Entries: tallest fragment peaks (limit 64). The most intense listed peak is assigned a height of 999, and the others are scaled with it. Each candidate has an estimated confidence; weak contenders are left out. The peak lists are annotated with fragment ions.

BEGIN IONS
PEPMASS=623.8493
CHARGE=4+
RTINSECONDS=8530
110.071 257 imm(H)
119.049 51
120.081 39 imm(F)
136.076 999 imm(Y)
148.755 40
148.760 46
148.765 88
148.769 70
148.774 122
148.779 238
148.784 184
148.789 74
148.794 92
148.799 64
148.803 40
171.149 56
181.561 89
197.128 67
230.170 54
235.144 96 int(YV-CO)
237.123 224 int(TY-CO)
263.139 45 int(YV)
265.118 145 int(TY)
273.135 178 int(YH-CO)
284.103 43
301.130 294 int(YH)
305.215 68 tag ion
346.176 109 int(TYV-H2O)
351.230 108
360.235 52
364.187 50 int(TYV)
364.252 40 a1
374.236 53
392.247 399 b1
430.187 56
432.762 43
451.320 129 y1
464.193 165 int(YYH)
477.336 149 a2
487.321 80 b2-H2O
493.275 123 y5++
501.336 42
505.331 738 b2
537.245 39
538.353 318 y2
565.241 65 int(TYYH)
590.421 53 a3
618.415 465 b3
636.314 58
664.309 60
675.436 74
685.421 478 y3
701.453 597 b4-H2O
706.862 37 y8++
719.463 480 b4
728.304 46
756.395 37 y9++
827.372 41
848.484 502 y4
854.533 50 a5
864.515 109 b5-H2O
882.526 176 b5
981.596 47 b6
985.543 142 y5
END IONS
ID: [+304.2071]-SIITYVVTYYHYFSK[+304.2071] - confident, 99%
Modifications: a TMTpro tag on the N-terminus and a TMTpro tag on K15; Theoretical neutral mass: 2491.3648 Da; Mass error: +1.3 ppm; Explained intensity: 79%; Source protein: Spectrin beta chain, non-erythrocytic 1 (SPTBN1, Q01082); Order not shown by the fragments: T8-Y10

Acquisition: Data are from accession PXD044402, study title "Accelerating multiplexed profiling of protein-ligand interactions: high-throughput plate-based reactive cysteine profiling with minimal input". The sample comes from Homo sapiens. Sample details: strain: HEK293T; material: cell lysate; extract: DBIA-labelled cysteine peptides, streptavidin enrichment. Proteolysis: trypsin. The instrument in this experiment was Orbitrap Eclipse; ions were fragmented by HCD.